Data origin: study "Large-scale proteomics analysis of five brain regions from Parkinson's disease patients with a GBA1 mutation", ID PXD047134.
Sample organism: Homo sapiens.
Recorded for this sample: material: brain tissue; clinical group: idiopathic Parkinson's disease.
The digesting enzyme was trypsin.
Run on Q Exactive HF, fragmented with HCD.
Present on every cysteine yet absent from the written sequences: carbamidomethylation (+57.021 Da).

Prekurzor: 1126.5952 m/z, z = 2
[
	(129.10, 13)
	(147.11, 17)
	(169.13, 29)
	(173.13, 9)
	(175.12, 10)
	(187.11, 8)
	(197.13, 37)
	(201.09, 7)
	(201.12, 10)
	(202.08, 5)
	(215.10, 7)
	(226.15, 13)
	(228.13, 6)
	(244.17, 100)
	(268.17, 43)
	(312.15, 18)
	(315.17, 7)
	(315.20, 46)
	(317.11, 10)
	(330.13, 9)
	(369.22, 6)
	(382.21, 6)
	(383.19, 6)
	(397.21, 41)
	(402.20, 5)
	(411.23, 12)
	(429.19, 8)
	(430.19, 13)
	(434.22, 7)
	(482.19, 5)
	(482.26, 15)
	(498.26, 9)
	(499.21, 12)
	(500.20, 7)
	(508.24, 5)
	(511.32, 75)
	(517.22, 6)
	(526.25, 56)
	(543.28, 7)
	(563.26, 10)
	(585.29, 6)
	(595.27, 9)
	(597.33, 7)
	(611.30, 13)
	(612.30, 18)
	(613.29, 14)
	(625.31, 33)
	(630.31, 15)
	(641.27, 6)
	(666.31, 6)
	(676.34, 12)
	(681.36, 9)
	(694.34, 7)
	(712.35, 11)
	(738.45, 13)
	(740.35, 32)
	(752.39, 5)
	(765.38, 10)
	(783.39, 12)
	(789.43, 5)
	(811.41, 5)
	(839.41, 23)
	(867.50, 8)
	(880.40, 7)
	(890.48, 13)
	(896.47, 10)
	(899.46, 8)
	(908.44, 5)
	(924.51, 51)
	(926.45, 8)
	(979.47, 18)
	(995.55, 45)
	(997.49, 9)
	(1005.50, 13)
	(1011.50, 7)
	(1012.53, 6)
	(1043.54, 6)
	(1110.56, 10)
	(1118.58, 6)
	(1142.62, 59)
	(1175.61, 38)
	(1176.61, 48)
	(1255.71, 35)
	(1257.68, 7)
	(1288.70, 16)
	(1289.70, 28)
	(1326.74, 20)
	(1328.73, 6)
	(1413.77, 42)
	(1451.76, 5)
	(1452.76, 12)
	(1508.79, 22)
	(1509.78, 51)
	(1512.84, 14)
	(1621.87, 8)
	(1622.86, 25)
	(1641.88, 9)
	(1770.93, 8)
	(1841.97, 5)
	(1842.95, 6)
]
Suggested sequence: DVPVAEEVSALFAGELNPVAPK
Estimated probability: 99%
Elemental formula: C102H162N24O33
Matched intensity: 59%
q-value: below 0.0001
Source protein: AP-3 complex subunit delta-1 (AP3D1, O14617)
Location: 589-610
Organism: Homo sapiens
Precursor neutral mass: 2251.176 Da
Order not fixed by the main ion series: D1-V2, L16-N17, P18-V19
Peak annotations:
- y1, 147.11
- y2, 244.17
- y3, 315.20
- y5, 511.32
- y7, 738.45
- y8, 867.50
- y9, 924.51
- y10, 995.55
- y11, 1142.62
- y12, 1255.71
- y13, 1326.74
- y14, 1413.77
- y15, 1512.84
- y16, 1641.88
- y17, 1770.93
- y18, 1841.97
- b2, 215.10
- b3, 312.15
- b4, 411.23
- b5, 482.26
- b6, 611.30
- b7, 740.35
- b8, 839.41
- b9, 926.45
- b10, 997.49
- b11, 1110.56
- y1-H2O, 129.10
- y2-H2O, 226.15
- b9-H2O, 908.44
- b10-H2O, 979.47
- a2, 187.11
- a7, 712.35
- int(VP-CO), 169.13
- int(VP), 197.13
- int(AE), 201.09
- int(LN), 228.13
- int(PVA), 268.17
- int(AEE), 330.13
- int(NPVA), 382.21
- int(PVAE), 397.21
- int(PVAEE), 526.25